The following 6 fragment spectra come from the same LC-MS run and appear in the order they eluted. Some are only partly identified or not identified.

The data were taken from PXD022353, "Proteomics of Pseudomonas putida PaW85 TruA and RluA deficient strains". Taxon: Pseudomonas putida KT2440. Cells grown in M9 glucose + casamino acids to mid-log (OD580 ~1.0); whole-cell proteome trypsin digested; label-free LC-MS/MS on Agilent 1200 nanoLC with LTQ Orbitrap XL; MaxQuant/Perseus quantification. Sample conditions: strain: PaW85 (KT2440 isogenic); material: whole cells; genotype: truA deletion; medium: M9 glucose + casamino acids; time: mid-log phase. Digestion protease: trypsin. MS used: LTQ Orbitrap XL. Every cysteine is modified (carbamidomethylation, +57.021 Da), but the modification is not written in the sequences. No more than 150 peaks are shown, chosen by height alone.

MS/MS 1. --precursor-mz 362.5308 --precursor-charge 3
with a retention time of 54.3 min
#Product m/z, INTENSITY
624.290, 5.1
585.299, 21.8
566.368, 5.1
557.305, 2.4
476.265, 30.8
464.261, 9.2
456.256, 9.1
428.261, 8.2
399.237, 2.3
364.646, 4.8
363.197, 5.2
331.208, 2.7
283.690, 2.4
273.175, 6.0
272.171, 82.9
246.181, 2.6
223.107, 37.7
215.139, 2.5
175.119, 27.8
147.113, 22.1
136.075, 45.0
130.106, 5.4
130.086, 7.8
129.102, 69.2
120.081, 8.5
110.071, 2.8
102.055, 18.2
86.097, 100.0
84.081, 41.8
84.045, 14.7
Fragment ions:
175.119,y1 +R
272.171,y2 +P
399.237,b3 +RLE
456.256,b4 +G
585.299,b5 +E
428.261,a4
557.305,a5
84.045,E-H2O immonium
86.097,L/I immonium
102.055,E immonium
273.175,y2 isotope
Call: RLEGEIDPR picked at isotope +1
ID confidence: high, 99%

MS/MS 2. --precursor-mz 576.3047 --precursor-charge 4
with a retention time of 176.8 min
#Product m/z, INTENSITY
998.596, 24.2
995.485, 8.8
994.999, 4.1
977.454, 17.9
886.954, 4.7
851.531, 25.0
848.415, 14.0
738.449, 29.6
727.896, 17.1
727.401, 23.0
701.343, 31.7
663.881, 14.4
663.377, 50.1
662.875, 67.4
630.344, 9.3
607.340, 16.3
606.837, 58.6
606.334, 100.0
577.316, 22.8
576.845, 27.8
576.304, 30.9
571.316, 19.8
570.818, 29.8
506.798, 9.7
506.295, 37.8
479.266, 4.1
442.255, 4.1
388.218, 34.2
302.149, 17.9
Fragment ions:
506.295,y8^2+
570.818,y9^2+ +E
606.334,y10^2+ +A
662.875,y11^2+ +L
442.255,y11^3+
727.401,y12^2+ +E
886.954,y15^2+ +GDF
994.999,y17^2+ +SE
701.343,b7
848.415,b8 +F
977.454,b9 +E
506.798,y8^2+ isotope
571.316,y9^2+ isotope
606.837,y10^2+ isotope
607.340,y10^2+ 2nd isotope
663.377,y11^2+ isotope
663.881,y11^2+ 2nd isotope
727.896,y12^2+ isotope
Call: KALSEGDFELAEHLLGRPYR picked at isotope +1
ID confidence: fairly high, 90%

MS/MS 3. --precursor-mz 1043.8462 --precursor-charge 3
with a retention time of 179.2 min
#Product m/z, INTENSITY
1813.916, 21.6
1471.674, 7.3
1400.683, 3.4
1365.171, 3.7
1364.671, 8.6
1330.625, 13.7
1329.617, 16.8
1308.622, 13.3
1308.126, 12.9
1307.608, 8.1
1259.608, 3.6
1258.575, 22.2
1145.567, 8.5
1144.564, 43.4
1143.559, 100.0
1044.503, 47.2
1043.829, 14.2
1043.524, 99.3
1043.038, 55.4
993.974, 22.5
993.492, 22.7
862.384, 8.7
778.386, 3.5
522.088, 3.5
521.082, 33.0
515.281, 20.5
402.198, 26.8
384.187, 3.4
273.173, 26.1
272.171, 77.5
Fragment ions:
862.384,y7
1143.559,y10 +PAL
1258.575,y11 +D
1329.617,y12 +A
1307.608,y23^2+
402.198,b4
515.281,b5 +I
778.386,b14^2+
993.492,b18^2+
384.187,b4-H2O
1144.564,y10 isotope
1145.567,y10 2nd isotope
1330.625,y12 isotope
Call: SDKAIGEIFVTHQEMLADPALTDDVEQR picked at isotope +1
ID confidence: fairly high, 90%

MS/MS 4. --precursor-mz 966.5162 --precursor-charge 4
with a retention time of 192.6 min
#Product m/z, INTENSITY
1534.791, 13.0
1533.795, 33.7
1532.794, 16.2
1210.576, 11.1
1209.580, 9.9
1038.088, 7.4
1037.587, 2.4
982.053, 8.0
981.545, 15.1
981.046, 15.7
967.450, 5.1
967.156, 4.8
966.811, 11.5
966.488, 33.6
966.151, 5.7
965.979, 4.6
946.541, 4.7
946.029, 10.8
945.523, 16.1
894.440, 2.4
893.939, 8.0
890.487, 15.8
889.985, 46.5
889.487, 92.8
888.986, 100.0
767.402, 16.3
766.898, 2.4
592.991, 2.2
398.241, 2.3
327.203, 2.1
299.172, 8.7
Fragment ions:
945.523,y9
888.986,y16^2+
592.991,y16^3+
981.046,y18^2+ +AL
1037.587,y19^2+ +L
893.939,b16^2+
889.487,y16^2+ isotope
889.985,y16^2+ 2nd isotope
890.487,y16^2+ 3rd isotope
894.440,b16^2+ isotope
981.545,y18^2+ isotope
982.053,y18^2+ 2nd isotope
1038.088,y19^2+ isotope
Call: TLDEAETIKNTQLAEELALPPVKIHCSVLAEDAIK picked at isotope +3
ID confidence: low, 60%

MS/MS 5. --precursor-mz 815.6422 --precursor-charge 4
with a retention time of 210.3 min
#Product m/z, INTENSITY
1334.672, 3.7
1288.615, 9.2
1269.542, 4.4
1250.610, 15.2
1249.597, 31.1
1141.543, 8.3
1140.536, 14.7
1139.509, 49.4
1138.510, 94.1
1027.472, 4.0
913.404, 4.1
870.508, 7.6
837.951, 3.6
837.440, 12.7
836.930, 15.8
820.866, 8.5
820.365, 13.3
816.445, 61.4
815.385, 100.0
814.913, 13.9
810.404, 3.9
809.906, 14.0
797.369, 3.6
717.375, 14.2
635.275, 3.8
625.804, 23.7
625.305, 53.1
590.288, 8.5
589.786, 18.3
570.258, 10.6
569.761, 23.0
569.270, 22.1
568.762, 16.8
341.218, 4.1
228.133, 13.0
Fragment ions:
569.270,y4
1138.510,y9
569.761,y9^2+
1269.542,y10 +M
635.275,y10^2+
820.365,y13^2+ +LEQ
589.786,b11^2+
1249.597,b12 +A
625.305,b12^2+
717.375,b14^2+ +LA
809.906,b16^2+ +NA
570.258,y9^2+ isotope
590.288,b11^2+ isotope
625.804,b12^2+ isotope
810.404,b16^2+ isotope
820.866,y13^2+ isotope
1139.509,y9 isotope
1250.610,b12 isotope
Call: LPVAIHSDSEEALANALEQMPEDLDEHQR picked at isotope +2
ID confidence: fairly high, 85%

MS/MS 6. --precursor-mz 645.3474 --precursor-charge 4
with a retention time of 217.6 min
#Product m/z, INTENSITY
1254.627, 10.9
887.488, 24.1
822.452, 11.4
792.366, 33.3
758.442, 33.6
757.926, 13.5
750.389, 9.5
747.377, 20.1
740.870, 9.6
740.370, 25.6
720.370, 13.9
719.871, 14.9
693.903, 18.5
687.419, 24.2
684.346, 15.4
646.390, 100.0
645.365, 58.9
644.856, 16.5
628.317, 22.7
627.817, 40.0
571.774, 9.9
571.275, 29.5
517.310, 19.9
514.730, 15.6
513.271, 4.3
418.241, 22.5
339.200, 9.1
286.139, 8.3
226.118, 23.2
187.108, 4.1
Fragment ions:
418.241,y4
517.310,y5 +V
687.419,y7 +GL
758.442,y8 +A
887.488,y9 +E
514.730,b8^2+
571.275,b9^2+ +L
1254.627,b10 +L
627.817,b10^2+
740.370,b12^2+ +PQ
187.108,internal-VS
226.118,internal-PQ
339.200,internal-LPQ
571.774,b9^2+ isotope
628.317,b10^2+ isotope
740.870,b12^2+ isotope
Call: HRYEVN(+0.98)NNLLPQLVEAGLVVSGR
ID confidence: very low, 35%
Other contenders: HRYEVNNN(+0.98)LLPQLVEAGLVVSGR - very low, 25%; HRYEVNN(+0.98)NLLPQLVEAGLVVSGR - very low, 25%
The doubt is over which residue is modified.